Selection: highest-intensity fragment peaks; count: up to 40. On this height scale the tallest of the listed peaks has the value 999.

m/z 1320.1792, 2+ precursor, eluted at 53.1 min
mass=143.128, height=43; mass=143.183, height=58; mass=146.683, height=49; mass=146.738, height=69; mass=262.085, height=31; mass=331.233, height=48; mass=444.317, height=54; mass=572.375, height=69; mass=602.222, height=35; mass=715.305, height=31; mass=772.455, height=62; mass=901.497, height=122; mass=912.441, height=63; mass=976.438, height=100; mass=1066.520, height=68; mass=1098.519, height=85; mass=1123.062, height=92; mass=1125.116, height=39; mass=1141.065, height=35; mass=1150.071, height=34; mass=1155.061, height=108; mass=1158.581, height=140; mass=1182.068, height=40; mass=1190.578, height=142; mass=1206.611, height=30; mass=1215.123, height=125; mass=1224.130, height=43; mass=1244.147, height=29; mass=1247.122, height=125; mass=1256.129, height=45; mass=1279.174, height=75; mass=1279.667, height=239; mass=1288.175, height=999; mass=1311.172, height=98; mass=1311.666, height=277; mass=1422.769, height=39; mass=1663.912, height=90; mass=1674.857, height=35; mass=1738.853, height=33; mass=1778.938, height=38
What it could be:
1. NM(ox)EQTIKDLQHRLDEAEQIALK, 99%
Modifications: oxidation on M2; Elemental formula: C111H187N33O39S; Theoretical neutral mass: 2638.3385 Da; Error: +2.0 ppm; Bond coverage: 12 of 21
Annotated peaks: y3 at 331.233, y4 at 444.317, y5 at 572.375, y7 at 772.455, y8 at 901.497, y12 at 1422.769, y14 at 1663.912, y15 at 1778.938, y19(2+) at 1125.116, b2 at 262.085, b8 at 976.438, b14 at 1738.853, b18(2+) at 1098.519, b19(2+) at 1155.061, b20(2+) at 1190.578, b21(2+) at 1247.122, b5-H2O at 602.222, b6-H2O at 715.305, b8-CH4SO at 912.441, b14-CH4SO at 1674.857, b20-NH3(2+) at 1182.068, precursor-CH4SO(2+) at 1288.175, precursor-H2O(2+) at 1311.172, precursor-NH3(2+) at 1311.666

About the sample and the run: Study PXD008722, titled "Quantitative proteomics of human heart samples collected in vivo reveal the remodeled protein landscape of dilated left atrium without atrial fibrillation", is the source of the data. Species sampled: Homo sapiens. The peptides result from digestion with trypsin. Precursors were fragmented using HCD; instrument: Q Exactive.